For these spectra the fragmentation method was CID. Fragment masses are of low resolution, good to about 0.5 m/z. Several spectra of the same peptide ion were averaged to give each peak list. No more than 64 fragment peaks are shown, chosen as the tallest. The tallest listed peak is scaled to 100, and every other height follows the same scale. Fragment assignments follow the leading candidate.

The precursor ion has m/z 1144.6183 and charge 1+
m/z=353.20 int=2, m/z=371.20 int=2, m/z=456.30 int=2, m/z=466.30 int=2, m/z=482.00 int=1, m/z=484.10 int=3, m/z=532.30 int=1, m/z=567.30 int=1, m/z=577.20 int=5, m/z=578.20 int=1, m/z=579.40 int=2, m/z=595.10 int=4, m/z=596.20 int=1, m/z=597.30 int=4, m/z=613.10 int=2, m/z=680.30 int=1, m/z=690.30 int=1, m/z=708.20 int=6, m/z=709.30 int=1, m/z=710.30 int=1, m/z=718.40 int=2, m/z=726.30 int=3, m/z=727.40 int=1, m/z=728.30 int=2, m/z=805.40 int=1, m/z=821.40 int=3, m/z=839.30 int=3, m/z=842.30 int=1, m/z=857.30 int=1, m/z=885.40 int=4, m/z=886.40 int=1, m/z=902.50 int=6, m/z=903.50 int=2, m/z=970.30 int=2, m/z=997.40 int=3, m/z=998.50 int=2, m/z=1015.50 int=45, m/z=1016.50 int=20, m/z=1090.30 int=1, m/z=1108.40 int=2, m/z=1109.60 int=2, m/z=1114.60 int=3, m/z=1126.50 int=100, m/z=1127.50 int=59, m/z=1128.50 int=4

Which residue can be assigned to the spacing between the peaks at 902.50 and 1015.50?
The interval measures 113.00 and matches leucine or isoleucine (L/I), residue mass 113.08.

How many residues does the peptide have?
Residues: 9.

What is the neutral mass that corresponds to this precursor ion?
M = (m/z − 1.00728) × 1 = 1143.611 Da.

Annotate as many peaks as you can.
p-H2O+ at 1126.50; y8+ at 1015.50; y8+ iso1 at 1016.50; y7+ at 902.50; b7-H2O+ at 821.40; y7+ iso1 at 903.50; y5+ at 718.40

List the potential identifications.
  ELPSWILMR [99%]